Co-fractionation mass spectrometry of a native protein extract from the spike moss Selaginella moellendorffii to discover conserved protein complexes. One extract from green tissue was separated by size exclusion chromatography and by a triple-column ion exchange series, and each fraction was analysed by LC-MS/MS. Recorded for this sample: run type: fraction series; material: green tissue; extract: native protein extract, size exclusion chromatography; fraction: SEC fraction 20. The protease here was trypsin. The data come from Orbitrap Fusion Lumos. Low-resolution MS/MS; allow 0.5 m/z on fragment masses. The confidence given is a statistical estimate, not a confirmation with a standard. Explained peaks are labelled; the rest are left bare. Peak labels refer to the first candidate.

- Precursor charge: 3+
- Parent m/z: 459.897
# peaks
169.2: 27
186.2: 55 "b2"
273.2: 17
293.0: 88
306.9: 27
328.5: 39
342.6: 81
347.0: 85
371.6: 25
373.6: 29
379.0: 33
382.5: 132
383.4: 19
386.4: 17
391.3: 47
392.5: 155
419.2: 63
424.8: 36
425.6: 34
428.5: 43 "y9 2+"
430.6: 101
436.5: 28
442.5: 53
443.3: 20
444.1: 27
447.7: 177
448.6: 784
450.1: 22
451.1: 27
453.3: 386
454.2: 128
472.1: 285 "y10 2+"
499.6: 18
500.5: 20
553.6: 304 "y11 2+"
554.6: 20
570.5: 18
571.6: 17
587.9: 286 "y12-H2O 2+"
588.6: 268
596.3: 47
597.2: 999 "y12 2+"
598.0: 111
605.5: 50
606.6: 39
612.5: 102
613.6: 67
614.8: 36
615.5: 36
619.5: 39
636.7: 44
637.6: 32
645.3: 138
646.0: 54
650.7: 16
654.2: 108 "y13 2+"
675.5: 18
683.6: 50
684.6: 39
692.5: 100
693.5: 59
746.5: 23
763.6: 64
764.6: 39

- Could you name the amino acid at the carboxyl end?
  The residue is lysine (K).

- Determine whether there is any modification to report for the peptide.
  None to report.

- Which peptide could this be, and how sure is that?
  ANSYSVHGSALGSK [90%]

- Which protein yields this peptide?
  transketolase (SELMODRAFT_161485, D8T6I4), residues 227 to 240 (not unique: other genes encoding it, 1).

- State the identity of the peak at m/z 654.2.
  The ion y13 2+ gives the peak at m/z 654.2; it corresponds to the last 13 residues (NSYSVHGSALGSK), charge 2+.